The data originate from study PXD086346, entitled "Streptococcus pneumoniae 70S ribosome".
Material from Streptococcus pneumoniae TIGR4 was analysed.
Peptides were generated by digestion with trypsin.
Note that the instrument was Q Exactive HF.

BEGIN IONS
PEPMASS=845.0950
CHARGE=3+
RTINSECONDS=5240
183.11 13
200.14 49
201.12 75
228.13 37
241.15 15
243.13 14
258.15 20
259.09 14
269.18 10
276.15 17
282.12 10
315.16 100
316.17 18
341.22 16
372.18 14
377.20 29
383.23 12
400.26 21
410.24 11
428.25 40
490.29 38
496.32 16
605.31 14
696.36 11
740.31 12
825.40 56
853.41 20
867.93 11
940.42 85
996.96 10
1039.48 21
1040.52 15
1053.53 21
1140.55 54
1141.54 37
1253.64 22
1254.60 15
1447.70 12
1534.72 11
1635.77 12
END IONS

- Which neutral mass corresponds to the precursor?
  The value is 2532.263 Da, the product of (m/z − 1.00728) and 3.

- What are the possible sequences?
  SLNLLEEVTSGHITVN(deam)GYDLTEK
Estimated confidence: confident, 99%

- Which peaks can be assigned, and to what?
  183.11 b2-H2O
200.14 int(LN-CO)
201.12 b2
228.13 int(LN)
243.13 int(LE)
258.15 y2-H2O
259.09 int(EE)
276.15 y2
282.12 int(SGH)
315.16 b3
341.22 int(LNL)
372.18 int(LEE)
377.20 y3
410.24 b4-H2O
428.25 b4
490.29 y4
605.31 y5
825.40 y7
867.93 y16 2+
940.42 y8
996.96 y18 2+
1039.48 y9
1053.53 y19 2+
1140.55 y10
1253.64 y11
1447.70 y13
1534.72 y14
1635.77 y15